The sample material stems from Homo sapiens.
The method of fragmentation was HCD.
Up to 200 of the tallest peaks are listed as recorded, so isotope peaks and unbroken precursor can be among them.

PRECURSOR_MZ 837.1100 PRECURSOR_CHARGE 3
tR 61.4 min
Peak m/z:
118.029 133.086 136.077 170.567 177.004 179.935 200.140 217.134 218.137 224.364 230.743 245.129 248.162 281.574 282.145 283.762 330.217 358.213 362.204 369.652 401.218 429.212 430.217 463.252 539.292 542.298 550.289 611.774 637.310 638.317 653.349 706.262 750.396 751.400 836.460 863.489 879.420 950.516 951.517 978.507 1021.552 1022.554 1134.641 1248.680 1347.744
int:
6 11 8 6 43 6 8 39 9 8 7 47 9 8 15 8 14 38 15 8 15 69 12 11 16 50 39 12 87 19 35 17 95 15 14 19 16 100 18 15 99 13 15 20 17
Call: (+42.01)-AAPFIFTSGEVVNLASLISSTNTK (prob. 0.99)
Molecular formula: C113H181N27O37 | Monoisotopic mass: 2508.3112 Da | Error: -1.2 ppm | Intensity explained: 77% | Cleavages seen: 15 of 23 | From protein: GA-binding protein subunit beta-2 (GABPB2, Q8TAK5) | Residues: 181-204 | Measured neutral mass: 2508.308 Da | Stretches of unproven order: A1-P3, F6-V11, T23-K24
Peak assignments:
y2: 248.162
y3: 362.204
y4: 463.252
y5: 550.289
y6: 637.310
y7: 750.396
y8: 863.489
y9: 950.516
y10: 1021.552
y11: 1134.641
y12: 1248.680
y13: 1347.744
b3: 282.145
b4: 429.212
b5: 542.298
a4: 401.218
int PF-CO: 217.134
int PF: 245.129
int PFI: 358.213
int PF-CO M+1: 218.137
b4 M+1: 430.217
y6 M+1: 638.317
y7 M+1: 751.400
y9 M+1: 951.517
y10 M+1: 1022.554